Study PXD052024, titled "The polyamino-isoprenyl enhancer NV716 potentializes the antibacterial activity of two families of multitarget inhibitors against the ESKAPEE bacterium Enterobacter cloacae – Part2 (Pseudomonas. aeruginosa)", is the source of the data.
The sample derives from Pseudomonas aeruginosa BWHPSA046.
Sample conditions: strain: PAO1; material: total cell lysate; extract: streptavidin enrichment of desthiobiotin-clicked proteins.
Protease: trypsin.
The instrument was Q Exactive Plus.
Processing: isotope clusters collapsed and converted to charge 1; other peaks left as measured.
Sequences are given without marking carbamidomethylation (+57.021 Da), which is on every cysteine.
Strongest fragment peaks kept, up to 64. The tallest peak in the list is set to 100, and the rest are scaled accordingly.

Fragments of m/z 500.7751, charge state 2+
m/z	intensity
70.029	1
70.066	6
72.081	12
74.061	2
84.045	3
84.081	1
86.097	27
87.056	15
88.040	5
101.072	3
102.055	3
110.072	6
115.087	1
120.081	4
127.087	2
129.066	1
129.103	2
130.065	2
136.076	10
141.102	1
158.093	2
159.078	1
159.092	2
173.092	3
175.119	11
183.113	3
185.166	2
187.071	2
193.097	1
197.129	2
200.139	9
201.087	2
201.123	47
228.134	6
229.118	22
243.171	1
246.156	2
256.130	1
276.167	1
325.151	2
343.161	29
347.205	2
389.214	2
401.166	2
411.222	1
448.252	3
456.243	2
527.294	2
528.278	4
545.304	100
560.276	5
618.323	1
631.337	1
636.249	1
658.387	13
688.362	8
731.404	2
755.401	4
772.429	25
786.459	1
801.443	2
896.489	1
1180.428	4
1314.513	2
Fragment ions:
  175.12 y1 +R
  276.17 y2 +T
  347.21 y3 +A
  448.25 y4 +T
  545.30 y5 +P
  658.39 y6 +L
  772.43 y7 +N
  229.12 b2 +DL
  343.16 b3 +N
  456.24 b4 +L
  158.09 y1-NH3
  527.29 y5-H2O
  528.28 y5-NH3
  755.40 y7-NH3
  325.15 b3-H2O
  88.04 a1
  201.12 a2
  173.09 internal-TA
  200.14 internal-LN-CO
  228.13 internal-LN
  70.07 imm(P)
  74.06 imm(T)
  86.10 imm(L/I)
  87.06 imm(N)
Assignment: DLNLPTATR
Assignment confidence: very strong, 99%
Close rivals: none close
Elemental formula: C42H73N13O15 | Intensity explained: 76% | Bonds covered: 7 of 8 | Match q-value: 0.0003 | Protein's organism: Pseudomonas aeruginosa | Neutral mass: 999.536 Da | Order not shown by the fragments: D1-L2